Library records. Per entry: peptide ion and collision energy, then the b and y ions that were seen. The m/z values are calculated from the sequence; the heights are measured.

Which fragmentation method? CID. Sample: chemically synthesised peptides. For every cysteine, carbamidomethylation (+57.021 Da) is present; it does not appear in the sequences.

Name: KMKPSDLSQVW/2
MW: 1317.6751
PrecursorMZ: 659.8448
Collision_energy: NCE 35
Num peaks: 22
205.097 70 y1
260.143 30 b2
304.166 80 y2
388.238 80 b3
432.224 10 y3
444.236 30 b8++
485.290 10 b4
508.266 70 b9++
519.256 50 y4
530.277 10 y9++
557.800 999 b10++
572.323 70 b5
595.797 50 y10++
632.340 60 y5
687.349 80 b6
800.433 100 b7
887.466 50 b8
931.452 100 y8
1015.524 130 b9
1059.547 40 y9
1114.593 90 b10
1190.587 30 y10

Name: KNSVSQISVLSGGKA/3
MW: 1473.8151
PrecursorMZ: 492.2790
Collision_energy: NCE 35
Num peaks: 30
243.145 20 b2
266.658 30 y6++
275.171 30 y3
316.192 20 y7++
330.177 30 b3
332.193 250 y4
359.708 50 y8++
379.214 100 b7++
416.250 30 y9++
419.225 270 y5
422.730 100 b8++
429.246 30 b4
472.264 130 b9++
480.280 60 y10++
516.278 20 b5
528.806 370 b10++
532.309 250 y6
572.322 250 b11++
573.330 200 y12++
600.833 50 b12++
629.344 110 b13++
631.377 60 y7
644.336 220 b6
673.867 70 y14++
693.391 999 b14++
718.409 90 y8
757.420 60 b7
831.493 10 y9
844.452 20 b8
943.521 30 b9

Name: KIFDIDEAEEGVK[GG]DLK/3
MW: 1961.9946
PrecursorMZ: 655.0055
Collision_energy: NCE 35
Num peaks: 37
242.186 40 b2
260.197 150 y2
358.719 90 y5++
366.700 20 b6++
375.224 200 y3
387.229 80 y6++
389.255 70 b3
431.221 30 b7++
451.751 40 y7++
466.740 100 b8++
504.282 120 b4
516.272 110 y8++
531.261 90 b9++
551.791 90 y9++
595.782 130 b10++
616.312 160 y10++
617.366 999 b5
624.293 180 b11++
673.827 120 y11++
716.430 210 y5
730.367 130 y12++
732.393 150 b6
773.452 529 y6
787.881 150 y13++
794.896 90 b13++
852.410 470 b14++
861.435 599 b7
902.494 250 y7
908.952 350 b15++
917.957 490 y15++
932.472 210 b8
1031.537 80 y8
1061.515 170 b9
1102.574 20 y9
1190.558 70 b10
1231.616 10 y10
1247.579 50 b11

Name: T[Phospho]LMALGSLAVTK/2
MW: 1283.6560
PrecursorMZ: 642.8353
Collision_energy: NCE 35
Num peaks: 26
248.160 170 y2
295.105 40 b2
309.695 20 y6++
338.205 20 y7++
347.229 160 y3
394.747 20 y8++
418.266 160 y4
426.146 370 b3
430.266 30 y9++
495.786 40 y10++
497.183 120 b4
531.350 80 y5
552.328 30 y11++
610.267 490 b5
618.382 160 y6
667.288 30 b6
675.404 999 y7
754.320 30 b7
788.488 290 y8
859.525 490 y9
867.405 30 b8
938.442 40 b9
990.565 160 y10
1037.510 80 b10
1103.649 10 y11
1138.558 40 b11

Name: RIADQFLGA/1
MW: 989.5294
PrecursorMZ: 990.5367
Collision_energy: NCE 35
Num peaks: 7
341.230 40 b3
456.257 999 b4
584.315 30 b5
731.383 20 b6
834.436 10 y8
844.468 60 b7
901.489 260 b8

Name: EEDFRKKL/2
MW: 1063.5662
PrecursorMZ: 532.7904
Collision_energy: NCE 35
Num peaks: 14
259.092 11 b2
260.197 103 y2
346.234 241 y5++
374.119 11 b3
388.292 23 y3
403.748 287 y6++
467.243 999 b7++
468.269 253 y7++
544.393 23 y4
677.289 34 b5
691.461 149 y5
805.384 161 b6
806.488 138 y6
935.531 11 y7

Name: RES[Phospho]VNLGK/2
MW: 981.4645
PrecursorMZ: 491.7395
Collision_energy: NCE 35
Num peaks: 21
147.113 140 y1
204.134 629 y2
216.134 20 y4++
265.668 20 y5++
276.613 40 b4++
286.151 639 b2
317.218 639 y3
333.634 30 b5++
349.168 20 y6++
390.176 110 b6++
413.689 280 y7++
418.687 90 b7++
431.261 569 y4
453.149 190 b3
530.330 999 y5
552.218 60 b4
666.261 749 b5
697.328 410 y6
779.345 889 b6
826.371 60 y7
836.366 759 b7

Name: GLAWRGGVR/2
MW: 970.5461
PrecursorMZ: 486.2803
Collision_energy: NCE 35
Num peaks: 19
171.113 260 b2
175.119 500 y1
242.150 130 b3
272.669 30 y5++
274.187 40 y2
331.209 60 y3
365.709 110 y6++
388.230 699 y4
399.224 20 b8++
401.228 270 y7++
428.229 70 b4
457.770 340 y8++
544.331 30 y5
584.330 260 b5
641.352 60 b6
698.373 90 b7
730.411 50 y6
797.442 999 b8
801.448 40 y7

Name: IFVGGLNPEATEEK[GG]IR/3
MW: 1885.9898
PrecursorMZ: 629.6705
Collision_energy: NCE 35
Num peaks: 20
261.160 200 b2
288.203 10 y2
360.228 50 b3
417.250 20 b4
530.341 30 y3
587.355 20 b6
593.807 50 y9++
650.828 50 y10++
659.383 30 y4
701.398 20 b7
707.370 30 y11++
735.881 160 y12++
764.392 559 y13++
788.426 10 y5
800.404 10 b14++
813.926 999 y14++
887.460 70 y15++
889.474 20 y6
960.511 10 y7
1186.606 20 y9

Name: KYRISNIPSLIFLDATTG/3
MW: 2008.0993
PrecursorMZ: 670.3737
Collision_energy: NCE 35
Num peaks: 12
438.259 187 b7++
577.283 21 y6
586.843 42 b10++
643.385 146 b11++
716.919 42 b12++
724.351 62 y7
773.461 62 b13++
830.975 104 b14++
866.493 270 b15++
875.510 21 b7
917.017 999 b16++
1134.604 42 y11

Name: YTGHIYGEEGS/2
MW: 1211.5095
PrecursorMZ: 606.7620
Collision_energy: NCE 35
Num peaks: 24
265.118 40 b2
292.114 70 y3
322.140 20 b3
368.177 10 b6++
396.687 20 b7++
421.157 40 y4
446.196 20 y8++
459.199 90 b4
461.209 130 b8++
474.707 50 y9++
478.178 140 y5
525.730 400 b9++
554.241 999 b10++
572.283 450 b5
641.241 200 y6
735.346 450 b6
754.325 60 y7
792.367 150 b7
891.384 10 y8
921.410 559 b8
948.406 120 y9
1049.453 20 y10
1050.453 380 b9
1107.474 70 b10

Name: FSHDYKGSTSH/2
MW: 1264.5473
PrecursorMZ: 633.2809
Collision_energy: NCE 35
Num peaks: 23
235.108 20 b2
243.109 40 y2
344.156 20 y3
372.167 50 b3
390.188 30 y7++
431.188 20 y4
447.701 160 y8++
487.194 210 b4
488.210 210 y5
512.230 70 b9++
516.231 999 y9++
555.746 40 b10++
559.747 230 y10++
616.305 450 y6
650.257 130 b5
778.352 70 b6
779.368 330 y7
835.373 30 b7
894.395 360 y8
922.405 30 b8
1023.453 40 b9
1031.454 40 y9
1110.485 240 b10

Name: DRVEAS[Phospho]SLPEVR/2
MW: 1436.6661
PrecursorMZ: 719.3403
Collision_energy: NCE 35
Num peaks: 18
272.135 50 b2
274.187 410 y2
350.703 20 y6++
371.204 30 b3
403.230 20 y3
500.246 719 b4
571.283 60 b5
613.367 999 y5
632.284 20 b11++
661.827 999 y11++
700.399 10 y6
825.314 20 b7
867.397 30 y7
938.398 60 b8
1067.477 110 y9
1164.493 130 b10
1166.545 30 y10
1263.562 60 b11